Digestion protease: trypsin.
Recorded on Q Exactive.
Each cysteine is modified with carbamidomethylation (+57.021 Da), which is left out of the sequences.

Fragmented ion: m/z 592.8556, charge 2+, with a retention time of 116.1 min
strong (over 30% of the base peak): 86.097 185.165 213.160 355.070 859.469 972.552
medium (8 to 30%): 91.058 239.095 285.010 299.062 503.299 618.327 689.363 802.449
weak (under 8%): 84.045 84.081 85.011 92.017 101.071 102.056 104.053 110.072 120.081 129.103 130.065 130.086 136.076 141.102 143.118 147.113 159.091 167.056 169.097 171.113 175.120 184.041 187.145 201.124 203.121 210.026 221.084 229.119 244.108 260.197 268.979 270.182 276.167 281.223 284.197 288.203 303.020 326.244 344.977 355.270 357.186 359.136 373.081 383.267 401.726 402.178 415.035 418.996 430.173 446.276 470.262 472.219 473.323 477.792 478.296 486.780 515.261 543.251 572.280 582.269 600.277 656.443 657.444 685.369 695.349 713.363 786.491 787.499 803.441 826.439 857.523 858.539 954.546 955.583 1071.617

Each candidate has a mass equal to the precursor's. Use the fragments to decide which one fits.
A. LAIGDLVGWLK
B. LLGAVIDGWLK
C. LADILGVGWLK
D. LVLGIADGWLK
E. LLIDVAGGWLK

LVLGIADGWLK, candidate D. Match counts for b and y ions: 6 for A, 7 for B, 5 for C, 15 for D and 5 for E.

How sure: near certain, 99%
Fragment assignments: 84.08 imm K-NH3, 86.10 imm L/I, 129.10 y1-H2O, 130.09 y1-NH3, 143.12 internal-LG-CO, 147.11 y1, 159.09 imm W, 171.11 internal-LG, 185.17 a2, 213.16 b2, 244.11 internal-GW, 260.20 y2, 270.18 internal-VLG, 284.20 internal-LGI, 326.24 b3, 355.27 a4, 359.14 internal-DGW, 383.27 b4, 401.73 y7²⁺, 430.17 internal-ADGW, 446.28 y3, 472.22 internal-DGWL, 486.78 y9²⁺, 503.30 y4, 618.33 y5, 689.36 y6, 802.45 y7, 859.47 y8, 954.55 y9-H2O, 972.55 y9, 1071.62 y10